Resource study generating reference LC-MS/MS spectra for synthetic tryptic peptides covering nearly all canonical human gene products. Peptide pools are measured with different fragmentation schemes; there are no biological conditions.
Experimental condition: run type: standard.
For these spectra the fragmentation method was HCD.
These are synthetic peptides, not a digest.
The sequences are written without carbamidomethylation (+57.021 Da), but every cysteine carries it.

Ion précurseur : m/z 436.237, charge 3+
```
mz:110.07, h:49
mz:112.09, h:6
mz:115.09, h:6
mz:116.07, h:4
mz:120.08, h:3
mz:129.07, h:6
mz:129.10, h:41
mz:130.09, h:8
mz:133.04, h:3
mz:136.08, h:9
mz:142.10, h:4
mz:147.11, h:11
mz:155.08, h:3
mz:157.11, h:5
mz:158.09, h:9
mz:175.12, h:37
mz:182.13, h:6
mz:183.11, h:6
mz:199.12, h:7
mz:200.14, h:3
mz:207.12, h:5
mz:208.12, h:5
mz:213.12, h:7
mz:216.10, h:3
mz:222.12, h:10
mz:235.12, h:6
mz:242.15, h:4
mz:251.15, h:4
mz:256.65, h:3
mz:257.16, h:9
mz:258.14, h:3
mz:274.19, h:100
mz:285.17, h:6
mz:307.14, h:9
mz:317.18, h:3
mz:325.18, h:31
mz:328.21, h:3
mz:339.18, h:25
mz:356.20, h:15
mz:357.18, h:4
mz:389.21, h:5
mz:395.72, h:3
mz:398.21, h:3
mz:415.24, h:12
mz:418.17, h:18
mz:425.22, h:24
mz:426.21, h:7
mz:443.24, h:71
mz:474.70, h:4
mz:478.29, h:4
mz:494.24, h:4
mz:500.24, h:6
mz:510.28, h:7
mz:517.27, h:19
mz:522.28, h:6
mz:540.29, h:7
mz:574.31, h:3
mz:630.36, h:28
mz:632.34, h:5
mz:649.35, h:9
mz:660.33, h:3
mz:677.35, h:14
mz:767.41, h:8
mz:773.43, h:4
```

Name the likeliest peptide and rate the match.
RQASPHLQDVR
Match confidence: 0.99

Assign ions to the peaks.
175.12 y1 +R, 274.19 y2 +V, 389.21 y3 +D, 517.27 y4 +Q, 630.36 y5 +L, 767.41 y6 +H, 285.17 b2 +RQ, 356.20 b3 +A, 443.24 b4 +S, 222.12 b4++, 540.29 b5 +P, 677.35 b6 +H, 339.18 b6++, 395.72 b7++ +L, 157.11 y1-H2O, 158.09 y1-NH3, 257.16 y2-NH3, 500.24 y4-NH3, 425.22 b4-H2O, 426.21 b4-NH3, 213.12 b4-H2O++, 522.28 b5-H2O, 660.33 b6-NH3, 328.21 a3, 415.24 a4, 649.35 a6, 207.12 internal PH-CO, 235.12 internal PH, 242.15 internal LQ, 251.15 internal HL, 357.18 internal LQD, 494.24 internal HLQD, 110.07 imm H, 112.09 imm R-NH3

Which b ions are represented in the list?
b2, b3, b4, b5, b6 and b7.

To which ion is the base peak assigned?
m/z: 274.19 | Ion: y2 | Description: the last 2 residues (VR), charge 1+

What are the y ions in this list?
y1, y2, y3, y4, y5 and y6.